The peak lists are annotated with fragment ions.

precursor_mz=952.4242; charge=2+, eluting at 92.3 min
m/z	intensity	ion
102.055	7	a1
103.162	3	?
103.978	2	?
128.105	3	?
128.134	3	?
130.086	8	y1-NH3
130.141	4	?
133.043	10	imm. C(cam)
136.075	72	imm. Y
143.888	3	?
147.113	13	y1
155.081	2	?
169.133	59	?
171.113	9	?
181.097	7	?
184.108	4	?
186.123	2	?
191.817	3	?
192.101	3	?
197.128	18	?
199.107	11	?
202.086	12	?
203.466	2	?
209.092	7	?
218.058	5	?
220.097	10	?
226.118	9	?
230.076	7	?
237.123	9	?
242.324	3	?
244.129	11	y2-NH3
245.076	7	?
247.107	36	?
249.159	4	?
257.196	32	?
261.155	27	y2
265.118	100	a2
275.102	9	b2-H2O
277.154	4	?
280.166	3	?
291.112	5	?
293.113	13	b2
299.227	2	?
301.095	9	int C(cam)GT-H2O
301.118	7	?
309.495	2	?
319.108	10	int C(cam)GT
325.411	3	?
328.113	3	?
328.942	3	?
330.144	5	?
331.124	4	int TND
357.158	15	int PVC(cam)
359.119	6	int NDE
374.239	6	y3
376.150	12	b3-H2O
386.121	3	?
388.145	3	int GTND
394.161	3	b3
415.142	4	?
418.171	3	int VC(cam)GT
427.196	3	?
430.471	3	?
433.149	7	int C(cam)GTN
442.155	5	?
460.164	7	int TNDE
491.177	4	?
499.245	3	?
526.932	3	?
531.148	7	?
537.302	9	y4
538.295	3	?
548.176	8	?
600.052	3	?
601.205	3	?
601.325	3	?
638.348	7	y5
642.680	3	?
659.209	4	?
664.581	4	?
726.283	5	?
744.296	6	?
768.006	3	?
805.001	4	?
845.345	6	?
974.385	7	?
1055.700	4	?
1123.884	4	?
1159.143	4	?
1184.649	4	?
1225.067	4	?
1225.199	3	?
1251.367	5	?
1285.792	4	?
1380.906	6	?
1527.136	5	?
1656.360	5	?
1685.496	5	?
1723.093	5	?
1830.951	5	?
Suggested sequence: EYTPVC(cam)GTNDETYLNK, probability 90%
Modifications: carbamidomethylation on C6
Chemical formula: C81H122N20O31S
Explained intensity: 44%
Bond coverage: 7 of 15
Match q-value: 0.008
From protein: Agrin (MGAL_10B025405, A0A8B6BVN2)
Protein positions: 473-488
Protein's organism: Mytilus galloprovincialis
Precursor neutral mass: 1902.834 Da
Order taken from the database: E1-Y2, P4-E11

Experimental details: The biological material was derived from Mytilus galloprovincialis. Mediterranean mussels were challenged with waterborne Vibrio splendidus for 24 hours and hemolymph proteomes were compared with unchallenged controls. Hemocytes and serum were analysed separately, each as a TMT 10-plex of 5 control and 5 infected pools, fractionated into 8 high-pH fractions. Hemolymph pools centrifuged into hemocytes and serum; urea/thiourea/CHAPS lysis, acetone precipitation, TCEP/IAA, trypsin digestion; TMT-10plex labelling (5 control, 5 infected), high-pH reversed-phase fractionation into 8 fractions; nanoLC-MS/MS on LTQ-Orbitrap Elite. Sample conditions: run type: fraction series; material: hemocytes; tmt mix: 5 control and 5 Vibrio splendidus infected pools; fraction: high pH fraction 1. The peptides come from proteins digested with trypsin. Acquired on LTQ Orbitrap Elite.